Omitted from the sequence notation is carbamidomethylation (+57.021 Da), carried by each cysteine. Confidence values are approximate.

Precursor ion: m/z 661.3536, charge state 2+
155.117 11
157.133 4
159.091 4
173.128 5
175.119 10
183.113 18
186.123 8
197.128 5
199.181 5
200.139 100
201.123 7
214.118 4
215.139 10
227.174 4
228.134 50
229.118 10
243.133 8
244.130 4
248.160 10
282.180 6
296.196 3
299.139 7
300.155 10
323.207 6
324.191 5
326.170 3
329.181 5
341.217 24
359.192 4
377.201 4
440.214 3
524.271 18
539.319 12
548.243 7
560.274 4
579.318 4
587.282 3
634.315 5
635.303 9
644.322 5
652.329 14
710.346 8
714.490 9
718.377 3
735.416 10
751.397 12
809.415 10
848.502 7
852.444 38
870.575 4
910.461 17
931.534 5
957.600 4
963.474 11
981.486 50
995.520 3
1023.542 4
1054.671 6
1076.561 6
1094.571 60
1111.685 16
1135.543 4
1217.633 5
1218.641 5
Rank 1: NLLETVQFETK
ID confidence: 0.99
Mods: none | Elemental formula: C59H96N14O20 | Error: +0.1 ppm | Share of listed intensity explained: 66% | Precursor neutral mass: 1320.693 Da | Order not fixed by the main ion series: N1-L2, T10-K11
Peak labels: 173.128 is internal TV-CO, 183.113 is internal TV-H2O, 199.181 is internal LL-CO, 200.139 is a2, 201.123 is internal TV, 215.139 is internal LE-CO, 227.174 is internal LL, 228.134 is b2, 243.133 is internal LE, 248.160 is y2, 323.207 is b3-H2O, 324.191 is b3-NH3, 329.181 is internal TVQ, 341.217 is b3, 359.192 is y3-H2O, 377.201 is y3, 524.271 is y4, 634.315 is y5-H2O, 635.303 is y5-NH3, 652.329 is y5, 751.397 is y6, 852.444 is y7, 963.474 is y8-H2O, 981.486 is y8, 1076.561 is y9-H2O, 1094.571 is y9

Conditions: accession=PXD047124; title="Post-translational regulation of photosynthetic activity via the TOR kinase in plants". The sample originates from Nicotiana benthamiana. Recorded for this sample: material: leaf; treatment: biotin labelling; extract: streptavidin enrichment of biotinylated proteins. Digest: trypsin. For these measurements the instrument was Q Exactive and fragmentation was done by HCD.